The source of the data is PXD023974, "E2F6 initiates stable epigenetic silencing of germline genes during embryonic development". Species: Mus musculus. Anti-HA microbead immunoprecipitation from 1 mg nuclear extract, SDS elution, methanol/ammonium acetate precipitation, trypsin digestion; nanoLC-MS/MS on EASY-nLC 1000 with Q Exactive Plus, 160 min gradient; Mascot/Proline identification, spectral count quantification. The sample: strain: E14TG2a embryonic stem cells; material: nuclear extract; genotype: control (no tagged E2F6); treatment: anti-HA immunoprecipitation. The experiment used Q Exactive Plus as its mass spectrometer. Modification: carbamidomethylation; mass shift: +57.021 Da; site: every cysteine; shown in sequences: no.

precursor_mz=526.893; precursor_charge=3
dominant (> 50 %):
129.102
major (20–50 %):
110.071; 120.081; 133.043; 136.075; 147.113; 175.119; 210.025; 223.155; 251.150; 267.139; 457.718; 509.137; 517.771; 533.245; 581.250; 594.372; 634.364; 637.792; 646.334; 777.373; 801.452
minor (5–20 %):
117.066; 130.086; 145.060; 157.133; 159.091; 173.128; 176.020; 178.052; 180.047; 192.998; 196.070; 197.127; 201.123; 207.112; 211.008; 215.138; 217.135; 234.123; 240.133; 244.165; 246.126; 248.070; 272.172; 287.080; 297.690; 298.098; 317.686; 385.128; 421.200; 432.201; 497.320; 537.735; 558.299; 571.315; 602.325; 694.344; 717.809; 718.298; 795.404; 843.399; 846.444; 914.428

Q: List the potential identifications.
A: GSCLSCHMLTCPR - 0.99

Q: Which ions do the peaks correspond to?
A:
immonium H: 110.07
a2: 117.07
immonium C(cam): 133.04
b2: 145.06
y1: 175.12
y2: 272.17
b3-H2O: 287.08
int(SCH): 385.13
y3: 432.20
y7 2+: 457.72
y4: 533.25
y8 2+: 537.74
y9 2+: 581.25
y10 2+: 637.79
y5: 646.33
y11 2+: 717.81
y11 2+ isotope: 718.30
y6: 777.37
y7: 914.43

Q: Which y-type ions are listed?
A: y1, y2, y3, y4, y5, y6, y7, y8, y9, y10 and y11.

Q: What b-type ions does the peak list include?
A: b2.